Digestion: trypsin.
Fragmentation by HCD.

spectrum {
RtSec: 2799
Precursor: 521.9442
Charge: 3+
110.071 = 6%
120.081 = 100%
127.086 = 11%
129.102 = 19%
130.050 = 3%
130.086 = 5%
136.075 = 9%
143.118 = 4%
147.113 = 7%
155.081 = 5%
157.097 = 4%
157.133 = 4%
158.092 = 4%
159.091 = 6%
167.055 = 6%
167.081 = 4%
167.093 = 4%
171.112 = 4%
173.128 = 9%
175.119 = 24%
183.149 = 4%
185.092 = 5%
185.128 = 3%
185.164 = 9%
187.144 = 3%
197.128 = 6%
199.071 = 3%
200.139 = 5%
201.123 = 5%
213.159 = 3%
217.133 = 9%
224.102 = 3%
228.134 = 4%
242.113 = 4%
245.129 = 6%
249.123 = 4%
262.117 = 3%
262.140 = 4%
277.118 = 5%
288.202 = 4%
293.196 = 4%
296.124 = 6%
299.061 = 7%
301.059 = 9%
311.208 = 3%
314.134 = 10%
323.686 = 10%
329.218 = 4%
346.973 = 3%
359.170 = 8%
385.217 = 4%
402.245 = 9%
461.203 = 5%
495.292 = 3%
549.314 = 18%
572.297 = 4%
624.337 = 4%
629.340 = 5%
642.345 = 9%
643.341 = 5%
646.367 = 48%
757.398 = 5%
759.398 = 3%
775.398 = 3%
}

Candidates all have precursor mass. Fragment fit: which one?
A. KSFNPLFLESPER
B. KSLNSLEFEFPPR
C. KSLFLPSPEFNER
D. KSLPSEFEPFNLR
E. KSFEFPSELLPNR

Pick D, KSLPSEFEPFNLR. The matched b and y ions number 1 for A, 2 for B, 2 for C, 8 for D and 1 for E.

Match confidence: 0.99
Explained peaks: immonium F (120.081), PS-28 internal (157.097), y(1)-17 (158.092), PS-18 internal (167.081), SL-28 internal (173.128), y(1) (175.119), PS internal (185.092), NL-28 internal (200.139), SL internal (201.123), PF-28 internal (217.133), NL internal (228.134), PF internal (245.129), EF-28 internal (249.123), FN internal (262.117), EF internal (277.118), y(2) (288.202), PSE-18 internal (296.124), b(3)-18 (311.208), PSE internal (314.134), y(5)(2+) (323.686), b(3) (329.218), PFN internal (359.170), y(3)-17 (385.217), y(3) (402.245), PSEF internal (461.203), b(5)-18 (495.292), y(4) (549.314), b(6)-18 (624.337), y(5)-17 (629.340), b(6) (642.345), y(5) (646.367), y(6)-18 (757.398)